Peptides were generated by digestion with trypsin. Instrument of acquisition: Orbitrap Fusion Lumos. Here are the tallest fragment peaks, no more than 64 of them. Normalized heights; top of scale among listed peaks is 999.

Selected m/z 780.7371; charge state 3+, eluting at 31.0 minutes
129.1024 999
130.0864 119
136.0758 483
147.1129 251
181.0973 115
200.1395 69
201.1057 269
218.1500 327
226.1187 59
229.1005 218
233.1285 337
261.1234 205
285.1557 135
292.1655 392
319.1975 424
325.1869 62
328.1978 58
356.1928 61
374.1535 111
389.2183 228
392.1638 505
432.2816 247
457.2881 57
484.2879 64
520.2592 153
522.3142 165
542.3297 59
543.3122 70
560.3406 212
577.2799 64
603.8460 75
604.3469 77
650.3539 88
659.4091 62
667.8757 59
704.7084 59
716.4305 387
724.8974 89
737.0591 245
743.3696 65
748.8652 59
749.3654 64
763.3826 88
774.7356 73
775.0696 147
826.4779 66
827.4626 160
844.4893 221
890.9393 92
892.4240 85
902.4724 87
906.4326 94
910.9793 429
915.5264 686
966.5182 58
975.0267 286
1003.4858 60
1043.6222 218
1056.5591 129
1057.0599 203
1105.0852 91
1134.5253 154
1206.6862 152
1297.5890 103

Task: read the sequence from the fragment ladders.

The precursor has m/z 780.7371 and charge 3+, which gives a neutral mass of 2339.189 Da.

Beginning at water plus a proton (19.018), read the y ions from the C-terminus:
y1 147.1129: +128.0951 = K
y2 218.1500: +71.0371 = A
y3 319.1975: +101.0475 = T
y4 432.2816: +113.0841 = L/I
y5 560.3406: +128.0590 = Q
y6 659.4091: +99.0685 = V
y7 716.4305: +57.0214 = G
y8 844.4893: +128.0588 = Q
y9 915.5264: +71.0371 = A
y10 1043.6222: +128.0958 = K
y11 1206.6862: +163.0640 = Y
The whole peptide (MH+) lies 1133.51 above the last y ion, matching a gap, not read here

b ladder from the N-terminus, baseline proton = 1.007:
b2 229.1005: +228.0932 = a gap, perhaps D + L/I, or E + V, or M + P, or N + N
b3 392.1638: +163.0633 = Y
b4 520.2592: +128.0954 = K
b5 577.2799: +57.0207 = G
b7 763.3826: +186.1027 = a gap, perhaps S + V
b8 892.4240: +129.0414 = E
b ion 1134.5253: +242.1013 = a gap, perhaps N + Q
b ion 1297.5890: +163.0637 = Y

Reading, N- to C-terminus: [228.0932]YKG[186.1027]E[242.1013]YKAQGVQLTAK (unresolved stretches are given as masses). Leu and Ile weigh the same, so both are written L.

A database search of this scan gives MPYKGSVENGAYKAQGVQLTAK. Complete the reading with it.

The gap of 228.0932 is MP, calculated 228.093.
The gap of 186.1027 is SV, calculated 186.100.
The gap of 242.1013 is NGA, calculated 242.102.
Peptide mass: 2339.194 Da (calculated).

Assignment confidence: 0.99
Explained peaks:
y1-H2O: 129.1024
y9: 915.5264
b3: 392.1638
imm Y: 136.0758
y18++: 910.9793
y3: 319.1975
internal YK: 292.1655
y7: 716.4305
internal PY-CO: 233.1285
y2: 218.1500
y19++: 975.0267
a2: 201.1057
y1: 147.1129
y4: 432.2816
y21+++: 737.0591
internal PYK: 389.2183
y8: 844.4893
y10: 1043.6222
b2: 229.1005
y5: 560.3406
internal PY: 261.1234
y20++ isotope: 1057.0599
y10++: 522.3142
y8-NH3: 827.4626
b11: 1134.5253
b4: 520.2592
y11: 1206.6862
parent-NH3+++: 775.0696
internal QGV: 285.1557
y20++: 1056.5591
y1-NH3: 130.0864
b3-H2O: 374.1535
b12: 1297.5890
b17++: 890.9393
y21++: 1105.0852
y14++: 724.8974
b7: 763.3826
y19+++: 650.3539
y18-NH3++: 902.4724
b8: 892.4240
y11++ isotope: 604.3469
y11++: 603.8460
parent-H2O+++: 774.7356
y5-NH3: 543.3122
y2-H2O: 200.1395
y8-H2O: 826.4779
b5: 577.2799
b14++ isotope: 749.3654
y6: 659.4091
internal AQGV: 356.1928
y20+++: 704.7084
y5-H2O: 542.3297
b14++: 748.8652
y13++: 667.8757
internal KAQ: 328.1978
y19-NH3++: 966.5182